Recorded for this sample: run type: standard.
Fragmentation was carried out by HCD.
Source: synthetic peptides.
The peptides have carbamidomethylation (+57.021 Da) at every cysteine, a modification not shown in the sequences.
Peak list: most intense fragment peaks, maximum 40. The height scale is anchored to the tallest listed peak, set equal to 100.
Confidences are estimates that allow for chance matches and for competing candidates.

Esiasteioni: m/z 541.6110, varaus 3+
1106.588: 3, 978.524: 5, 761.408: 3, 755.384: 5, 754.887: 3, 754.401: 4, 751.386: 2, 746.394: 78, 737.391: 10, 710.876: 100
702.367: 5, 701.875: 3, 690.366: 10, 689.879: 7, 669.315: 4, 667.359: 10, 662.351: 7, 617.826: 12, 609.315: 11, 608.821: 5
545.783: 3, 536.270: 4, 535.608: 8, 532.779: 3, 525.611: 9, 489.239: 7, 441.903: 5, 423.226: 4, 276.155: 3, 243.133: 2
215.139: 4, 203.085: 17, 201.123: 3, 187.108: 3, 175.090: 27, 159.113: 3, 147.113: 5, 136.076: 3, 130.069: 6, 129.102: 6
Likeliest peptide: MASVQQGEKQLFEK, very strong
Mods: none
Molecular formula: C70H115N19O23S
Calculated monoisotopic mass: 1621.8134 Da
Precursor error: -1.4 ppm
Explained intensity: 78%
Backbone bonds with an ion: 9 of 13
Order taken from the database: G7-L11
Fragment assignments: 710.876 [y12++] | 746.394 [y13++] | 175.090 [a2+] | 203.085 [b2+] | 617.826 [y10++] | 609.315 [y10-NH3++] | 737.391 [y13-H2O++] | 667.359 [y11++] | 535.608 [precursor-H2O+++] | 130.069 [y2-NH3++] | 129.102 [y1-H2O+] | 702.367 [y12-NH3++] | 147.113 [y1+] | 978.524 [y8+] | 608.821 [y10-H2O++] | 423.226 [y3+] | 276.155 [y2+] | 159.113 [SV-CO internal] | 1106.588 [y9+] | 701.875 [y12-H2O++] | 187.108 [SV internal]